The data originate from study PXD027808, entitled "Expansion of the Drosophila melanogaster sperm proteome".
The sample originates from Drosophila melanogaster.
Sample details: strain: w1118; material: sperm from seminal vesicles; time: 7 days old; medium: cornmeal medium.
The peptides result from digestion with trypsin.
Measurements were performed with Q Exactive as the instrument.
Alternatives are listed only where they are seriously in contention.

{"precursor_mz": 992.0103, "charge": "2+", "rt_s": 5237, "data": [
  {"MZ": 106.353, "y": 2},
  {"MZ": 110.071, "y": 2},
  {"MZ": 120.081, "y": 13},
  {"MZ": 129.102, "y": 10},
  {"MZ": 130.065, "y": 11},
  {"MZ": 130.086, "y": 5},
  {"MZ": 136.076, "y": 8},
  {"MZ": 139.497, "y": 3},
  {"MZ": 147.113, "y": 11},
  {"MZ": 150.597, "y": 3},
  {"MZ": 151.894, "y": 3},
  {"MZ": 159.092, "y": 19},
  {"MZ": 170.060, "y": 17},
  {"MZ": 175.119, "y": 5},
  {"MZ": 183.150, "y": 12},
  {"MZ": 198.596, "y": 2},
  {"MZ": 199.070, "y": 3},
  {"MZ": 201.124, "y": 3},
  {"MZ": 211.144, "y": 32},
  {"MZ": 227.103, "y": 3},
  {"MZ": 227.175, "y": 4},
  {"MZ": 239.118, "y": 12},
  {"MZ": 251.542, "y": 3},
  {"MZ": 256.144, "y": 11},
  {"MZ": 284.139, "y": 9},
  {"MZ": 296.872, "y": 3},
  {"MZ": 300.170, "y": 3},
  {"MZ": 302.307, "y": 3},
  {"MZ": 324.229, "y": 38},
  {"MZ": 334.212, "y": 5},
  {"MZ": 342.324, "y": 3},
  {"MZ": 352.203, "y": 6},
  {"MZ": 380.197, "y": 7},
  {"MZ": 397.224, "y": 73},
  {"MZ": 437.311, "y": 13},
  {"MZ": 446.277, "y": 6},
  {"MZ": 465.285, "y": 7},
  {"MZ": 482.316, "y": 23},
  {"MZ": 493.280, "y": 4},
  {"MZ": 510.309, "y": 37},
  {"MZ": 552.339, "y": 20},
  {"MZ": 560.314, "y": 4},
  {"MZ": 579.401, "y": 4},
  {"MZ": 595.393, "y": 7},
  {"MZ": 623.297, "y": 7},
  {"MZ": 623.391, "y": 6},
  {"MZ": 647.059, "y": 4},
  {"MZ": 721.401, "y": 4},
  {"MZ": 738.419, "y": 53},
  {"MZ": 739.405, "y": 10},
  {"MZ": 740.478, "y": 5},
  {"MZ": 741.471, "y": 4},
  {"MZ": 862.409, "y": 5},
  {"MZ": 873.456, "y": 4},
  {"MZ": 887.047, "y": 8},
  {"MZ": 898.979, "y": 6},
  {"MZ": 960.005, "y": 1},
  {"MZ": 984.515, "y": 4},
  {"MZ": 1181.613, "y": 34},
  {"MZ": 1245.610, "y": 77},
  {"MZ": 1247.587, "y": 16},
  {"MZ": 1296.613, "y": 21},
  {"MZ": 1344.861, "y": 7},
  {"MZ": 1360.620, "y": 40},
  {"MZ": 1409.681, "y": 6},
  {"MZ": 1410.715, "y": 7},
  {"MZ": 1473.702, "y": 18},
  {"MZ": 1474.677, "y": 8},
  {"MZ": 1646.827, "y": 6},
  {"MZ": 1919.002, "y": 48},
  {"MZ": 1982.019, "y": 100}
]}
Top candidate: WPLIIDPQM[Oxidation]QANNWIK (near certain, 99%)
Modified residues: oxidation on M9
Share of listed intensity explained: 54%
Bonds covered: 10 of 15
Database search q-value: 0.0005
Observed mass: 1982.006 Da
Interpreted peaks: [(147.113, "y1"), (446.277, "y3"), (560.314, "y4"), (873.456, "y7"), (1245.610, "y10"), (623.297, "y10++"), (1360.620, "y11"), (1473.702, "y12"), (898.979, "y15++"), (284.139, "b2"), (397.224, "b3"), (510.309, "b4"), (623.391, "b5"), (738.419, "b6"), (129.102, "y1-H2O"), (130.086, "y1-NH3"), (1181.613, "y10-CH4SO"), (256.144, "a2"), (482.316, "a4"), (595.393, "a5"), (324.229, "int PLI"), (437.311, "int PLII"), (552.339, "int PLIID"), (159.092, "imm W")]